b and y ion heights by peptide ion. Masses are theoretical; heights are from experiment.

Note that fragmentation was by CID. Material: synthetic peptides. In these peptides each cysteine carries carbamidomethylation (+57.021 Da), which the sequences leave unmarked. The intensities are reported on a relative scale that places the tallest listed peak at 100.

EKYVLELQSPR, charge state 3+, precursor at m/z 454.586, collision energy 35
129.5760 1 b(2)^2
136.5895 1 y(2)^2
175.1190 6 y(1)
180.1055 3 y(3)^2
211.1077 1 b(3)^2
244.1348 14 y(4)^2
258.1448 2 b(2)
260.6419 1 b(4)^2
272.1717 12 y(2)
300.6768 57 y(5)^2
317.1840 3 b(5)^2
359.2037 91 y(3)
365.1981 21 y(6)^2
381.7053 10 b(6)^2
421.7402 14 y(7)^2
438.2473 32 b(7)^2
471.2744 2 y(8)^2
487.2623 100 y(4)
502.2766 57 b(8)^2
520.2766 4 b(4)
545.7926 4 b(9)^2
552.8060 5 y(9)^2
594.3190 1 b(10)^2
600.3464 27 y(5)
633.3607 11 b(5)
729.3890 9 y(6)
762.4033 16 b(6)
842.4730 1 y(7)
875.4873 5 b(7)
1003.5459 1 b(8)
1090.5779 1 b(9)

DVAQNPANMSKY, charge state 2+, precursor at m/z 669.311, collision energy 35
215.1026 12 b(2)
286.1397 10 b(3)
310.1761 22 y(2)
357.1680 1 y(6)^2
397.2082 38 y(3)
405.6944 1 y(7)^2
414.1983 15 b(4)
462.7158 2 y(8)^2
526.7451 10 y(9)^2
528.2413 72 b(5)
528.2487 72 y(4)
562.2637 100 y(10)^2
578.7744 26 b(11)^2
611.7979 6 y(11)^2
625.2940 6 b(6)
642.2916 30 y(5)
696.3311 17 b(7)
713.3287 3 y(6)
810.3741 99 b(8)
810.3815 99 y(7)
924.4244 68 y(8)
941.4146 41 b(9)
1028.4465 40 b(10)
1052.4829 14 y(9)
1123.5200 20 y(10)
1156.5415 10 b(11)

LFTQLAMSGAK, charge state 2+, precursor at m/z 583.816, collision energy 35
218.1499 1 y(2)
247.1256 2 y(5)^2
261.1598 23 b(2)
275.1714 6 y(3)
339.1862 1 y(7)^2
362.2034 25 y(4)
362.2074 25 b(3)
403.2155 1 y(8)^2
453.7393 34 y(9)^2
490.2660 6 b(4)
493.2439 24 y(5)
527.2735 7 y(10)^2
564.2810 54 y(6)
603.3501 18 b(5)
674.3872 12 b(6)
677.3651 38 y(7)
805.4236 34 y(8)
805.4277 34 b(7)
892.4597 5 b(8)
906.4713 100 y(9)
949.4811 2 b(9)
1020.5182 8 b(10)
1053.5398 4 y(10)

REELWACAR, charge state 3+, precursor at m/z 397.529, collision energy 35
143.5791 3 b(2)^2
175.1190 3 y(1)
203.5970 8 y(3)^2
208.1004 1 b(3)^2
239.1156 23 y(4)^2
246.1561 8 y(2)
264.6425 3 b(4)^2
286.1510 2 b(2)
332.1552 38 y(5)^2
357.6821 100 b(5)^2
388.6972 36 y(6)^2
393.2007 1 b(6)^2
406.1867 45 y(3)
415.1936 10 b(3)
453.2185 1 y(7)^2
473.2160 10 b(7)^2
477.2238 74 y(4)
508.7346 2 b(8)^2
517.7398 3 y(8)^2
528.2776 44 b(4)
663.3032 8 y(5)
714.3569 17 b(5)
776.3872 1 y(6)
785.3940 2 b(6)
905.4298 1 y(7)

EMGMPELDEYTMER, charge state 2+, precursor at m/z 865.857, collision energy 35
261.0904 1 b(2)
304.1616 2 y(2)
318.1118 6 b(3)
435.2020 3 y(3)
449.1523 5 b(4)
472.1949 1 y(7)^2
536.2497 7 y(4)
546.2051 1 b(5)
593.2582 1 y(9)^2
641.7846 52 y(10)^2
675.2477 5 b(6)
699.3130 10 y(5)
707.3049 4 y(11)^2
735.8156 8 y(12)^2
788.3317 8 b(7)
801.3359 15 y(13)^2
828.3557 8 y(6)
903.3586 3 b(8)
943.3826 18 y(7)
1032.4012 1 b(9)
1056.4667 13 y(8)
1185.5093 14 y(9)
1195.4646 2 b(10)
1282.5620 100 y(10)
1296.5122 2 b(11)
1413.6025 1 y(11)
1427.5527 1 b(12)
1470.6239 5 y(12)
1556.5953 1 b(13)
1601.6644 1 y(13)

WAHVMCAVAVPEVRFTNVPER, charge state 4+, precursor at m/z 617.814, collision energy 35
175.1190 1 y(1)
198.0949 1 b(3)^2
201.1108 1 y(3)^2
258.1237 1 b(2)
304.1616 1 y(2)
340.1858 1 y(8)^3
358.1903 2 y(6)^2
373.2086 1 y(9)^3
393.1647 1 b(6)^2
395.1826 1 b(3)
401.2143 1 y(3)
416.2228 1 y(10)^3
428.6833 5 b(7)^2
448.5737 25 y(11)^3
478.2175 10 b(8)^2
481.5965 4 y(12)^3
494.2510 1 b(4)
500.2827 4 y(4)
505.2756 3 y(13)^3
513.7360 27 b(9)^2
536.2709 1 b(14)^3
538.2984 3 y(14)^3
559.3093 1 y(9)^2
561.9774 2 y(15)^3
563.2703 32 b(10)^2
585.2937 2 b(15)^3
611.7966 2 b(11)^2
615.3210 1 y(16)^3
623.8306 1 y(10)^2
625.2915 1 b(5)
672.3569 100 y(11)^2
676.3179 1 b(12)^2
690.0134 1 b(18)^3
715.3734 1 y(6)
721.8912 11 y(12)^2
722.3643 11 b(19)^3
725.8521 1 b(13)^2
737.7102 1 y(19)^3
757.4097 33 y(13)^2
761.3893 1 y(20)^3
765.3785 1 b(20)^3
785.3221 1 b(6)
803.9027 1 b(14)^2
806.9439 5 y(14)^2
842.4625 1 y(15)^2
856.3593 4 b(7)
862.4418 1 y(7)
877.4369 1 b(15)^2
922.4778 1 y(16)^2
955.4277 2 b(8)
987.9980 1 y(17)^2
1018.5428 1 y(8)
1026.4648 7 b(9)
1034.5164 1 b(18)^2
1037.5322 1 y(18)^2
1125.5332 3 b(10)

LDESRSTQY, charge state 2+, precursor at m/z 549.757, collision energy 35
182.0812 20 y(1)
229.1183 26 b(2)
310.1397 11 y(2)
344.6667 1 b(6)^2
358.1609 8 b(3)
395.1905 6 b(7)^2
411.1874 5 y(3)
435.7012 5 y(7)^2
445.1929 15 b(4)
459.2198 100 b(8)^2
493.2147 2 y(8)^2
498.2195 8 y(4)
601.2940 18 b(5)
654.3206 6 y(5)
688.3260 10 b(6)
741.3526 19 y(6)
789.3737 32 b(7)
870.3952 33 y(7)
917.4323 60 b(8)
985.4221 8 y(8)